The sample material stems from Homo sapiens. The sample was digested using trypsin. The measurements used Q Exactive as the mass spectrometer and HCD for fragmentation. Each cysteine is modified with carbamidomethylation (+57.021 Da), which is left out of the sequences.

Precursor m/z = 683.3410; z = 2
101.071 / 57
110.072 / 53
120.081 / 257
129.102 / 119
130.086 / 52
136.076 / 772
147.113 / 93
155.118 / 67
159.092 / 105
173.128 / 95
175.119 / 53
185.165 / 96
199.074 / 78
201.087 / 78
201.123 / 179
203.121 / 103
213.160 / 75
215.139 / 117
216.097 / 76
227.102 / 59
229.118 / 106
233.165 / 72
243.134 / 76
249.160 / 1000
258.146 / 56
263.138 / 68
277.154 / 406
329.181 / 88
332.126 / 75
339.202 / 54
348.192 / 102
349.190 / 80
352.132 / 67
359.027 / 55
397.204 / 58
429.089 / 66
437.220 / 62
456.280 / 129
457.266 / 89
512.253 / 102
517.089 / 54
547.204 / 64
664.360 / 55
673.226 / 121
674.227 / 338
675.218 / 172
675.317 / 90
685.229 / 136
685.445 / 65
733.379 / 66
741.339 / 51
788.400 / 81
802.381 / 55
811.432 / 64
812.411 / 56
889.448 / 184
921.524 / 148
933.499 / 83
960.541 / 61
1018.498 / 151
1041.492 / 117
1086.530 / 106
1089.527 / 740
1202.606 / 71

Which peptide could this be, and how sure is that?
YLAETLYYAMK [99%]

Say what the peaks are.
* 249.160 = a2
* 136.076 = Imm-Y
* 1089.527 = y9
* 277.154 = b2
* 889.448 = y7
* 1018.498 = y8
* 129.102 = y1-H2O
* 215.139 = int(TL)
* 348.192 = b3
* 512.253 = y4
* 147.113 = y1
* 675.317 = y5
* 788.400 = y6
* 349.190 = y3
* 201.087 = int(AE)
* 1202.606 = y10
* 130.086 = y1-NH3

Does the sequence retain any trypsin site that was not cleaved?
Zero missed sites.

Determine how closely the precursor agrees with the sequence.
Compared with the calculated m/z (683.3416), the error amounts to -0.9 ppm.

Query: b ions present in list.
b2 and b3.

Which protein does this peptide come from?
Annexin A5 (ANXA5, P08758), residues 250 to 260.